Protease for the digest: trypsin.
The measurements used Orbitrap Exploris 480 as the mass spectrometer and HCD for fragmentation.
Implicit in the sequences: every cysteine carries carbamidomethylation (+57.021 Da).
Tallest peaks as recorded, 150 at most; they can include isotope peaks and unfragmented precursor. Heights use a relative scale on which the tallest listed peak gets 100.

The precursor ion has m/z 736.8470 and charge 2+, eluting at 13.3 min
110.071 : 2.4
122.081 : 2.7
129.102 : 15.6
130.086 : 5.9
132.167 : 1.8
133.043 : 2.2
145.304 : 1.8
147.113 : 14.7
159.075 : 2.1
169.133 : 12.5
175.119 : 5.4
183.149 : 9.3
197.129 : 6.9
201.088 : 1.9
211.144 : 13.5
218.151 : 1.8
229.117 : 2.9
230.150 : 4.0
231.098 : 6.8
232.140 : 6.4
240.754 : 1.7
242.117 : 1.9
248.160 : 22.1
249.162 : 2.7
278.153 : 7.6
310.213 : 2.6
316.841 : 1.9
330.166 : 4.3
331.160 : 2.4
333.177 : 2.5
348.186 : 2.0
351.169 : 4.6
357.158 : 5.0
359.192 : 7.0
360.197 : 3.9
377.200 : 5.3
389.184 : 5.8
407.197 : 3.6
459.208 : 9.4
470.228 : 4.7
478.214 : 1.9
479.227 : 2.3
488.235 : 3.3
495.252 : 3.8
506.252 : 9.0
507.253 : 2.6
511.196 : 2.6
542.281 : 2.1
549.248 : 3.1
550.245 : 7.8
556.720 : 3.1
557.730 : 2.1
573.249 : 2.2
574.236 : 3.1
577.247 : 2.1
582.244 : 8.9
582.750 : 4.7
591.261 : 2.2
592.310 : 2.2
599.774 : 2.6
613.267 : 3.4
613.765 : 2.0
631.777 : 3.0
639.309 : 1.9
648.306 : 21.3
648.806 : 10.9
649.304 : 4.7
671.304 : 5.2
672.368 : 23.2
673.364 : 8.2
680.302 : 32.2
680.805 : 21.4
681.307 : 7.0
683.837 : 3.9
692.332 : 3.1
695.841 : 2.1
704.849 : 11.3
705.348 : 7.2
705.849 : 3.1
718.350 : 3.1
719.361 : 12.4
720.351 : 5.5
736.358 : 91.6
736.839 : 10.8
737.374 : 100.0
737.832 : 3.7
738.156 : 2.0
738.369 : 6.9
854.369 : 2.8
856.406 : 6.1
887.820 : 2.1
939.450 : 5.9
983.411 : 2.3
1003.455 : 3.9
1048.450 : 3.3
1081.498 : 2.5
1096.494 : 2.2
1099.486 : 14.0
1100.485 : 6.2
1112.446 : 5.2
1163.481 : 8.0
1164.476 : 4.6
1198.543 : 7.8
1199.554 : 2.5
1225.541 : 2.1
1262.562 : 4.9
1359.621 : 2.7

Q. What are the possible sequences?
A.
1. IPVCM[+15.9949]HNVEETK, probability 0.99

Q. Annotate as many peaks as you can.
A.
147.113,y1 +K
248.160,y2 +T
377.200,y3 +E
506.252,y4 +E
719.361,y6 +NV
856.406,y7 +H
1003.455,y8 +M[+15.9949]
1163.481,y9 +C
582.244,y9 2+
1262.562,y10 +V
631.777,y10 2+
1359.621,y11 +P
680.302,y11 2+
211.144,b2 +IP
310.213,b3 +V
1096.494,b9
1225.541,b10 +E
613.267,b10 2+
129.102,y1-H2O
130.086,y1-NH3
230.150,y2-H2O
359.192,y3-H2O
488.235,y4-H2O
939.450,y8-CH4SO
1099.486,y9-CH4SO
550.245,y9-CH4SO 2+
573.249,y9-H2O 2+
648.306,y11-CH4SO 2+
671.304,y11-H2O 2+
183.149,a2
704.849,p-CH4SO 2+
169.133,internal PV-CO
197.129,internal PV
229.117,internal VE
231.098,internal ET
357.158,internal PVC
459.208,internal VEET
110.071,immonium H
133.043,immonium C(cam)
249.162,y2 iso1
507.253,y4 iso1
582.750,y9 2+ iso1
613.765,b10 2+ iso1
648.806,y11-CH4SO 2+ iso1
649.304,y11-CH4SO 2+ iso2
680.805,y11 2+ iso1
681.307,y11 2+ iso2
705.348,p-CH4SO 2+ iso1
705.849,p-CH4SO 2+ iso2
1100.485,y9-CH4SO iso1
1164.476,y9 iso1

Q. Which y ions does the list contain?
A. y1, y2, y3, y4, y6, y7, y8, y9, y10 and y11.

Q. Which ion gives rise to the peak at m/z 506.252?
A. The signal at m/z 506.252 is annotated y4: the last 4 residues (EETK), charge 1+.

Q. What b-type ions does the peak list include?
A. b2, b3, b9 and b10.